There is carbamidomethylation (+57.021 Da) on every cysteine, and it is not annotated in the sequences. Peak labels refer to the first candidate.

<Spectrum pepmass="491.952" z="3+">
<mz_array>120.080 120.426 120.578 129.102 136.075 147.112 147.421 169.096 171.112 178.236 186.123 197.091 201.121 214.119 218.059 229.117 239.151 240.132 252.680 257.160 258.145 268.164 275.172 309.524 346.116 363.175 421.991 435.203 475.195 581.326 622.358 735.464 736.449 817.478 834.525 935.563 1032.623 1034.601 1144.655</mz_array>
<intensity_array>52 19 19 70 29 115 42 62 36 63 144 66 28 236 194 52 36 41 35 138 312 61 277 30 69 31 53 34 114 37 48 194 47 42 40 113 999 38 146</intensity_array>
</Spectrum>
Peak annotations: {"147.112": "y1+", "622.358": "y5+", "735.464": "y6+", "834.525": "y7+", "935.563": "y8+", "1032.623": "y9+", "581.326": "y10++", "214.119": "b2+", "129.102": "y1-H2O+", "817.478": "y7-NH3+", "1144.655": "y10-NH3+", "197.091": "b2-NH3+", "186.123": "a2+", "201.121": "int(TV)", "229.117": "int(VE)", "136.075": "imm Y"}
Interpretation: VNVEPTVIVRGYK [confident]
Mods: none; Calculated monoisotopic mass: 1472.8351 Da; Protein: Sex-regulated protein janus-A (LOC113496671, A0A7E5VUE7); Protein positions: 61-73; Protein's organism: Trichoplusia ni; Measured neutral mass: 1472.834 Da; Residues whose order the peaks leave open: V1-N2, V9-Y12

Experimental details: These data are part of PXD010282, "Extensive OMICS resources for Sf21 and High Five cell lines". The study's record names Spodoptera frugiperda and Trichoplusia ni. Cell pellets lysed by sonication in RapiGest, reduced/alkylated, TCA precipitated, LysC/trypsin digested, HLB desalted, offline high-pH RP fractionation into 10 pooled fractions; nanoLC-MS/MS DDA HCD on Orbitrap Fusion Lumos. Experimental condition: strain: High Five; material: cells; extract: tryptic peptides, high pH reversed-phase prefractionated; method: MaxQuant Andromeda peak list, HCD FTMS. The proteins had been digested by trypsin. Multiply charged fragments may be listed at their singly charged m/z, since the data were charge-deconvoluted.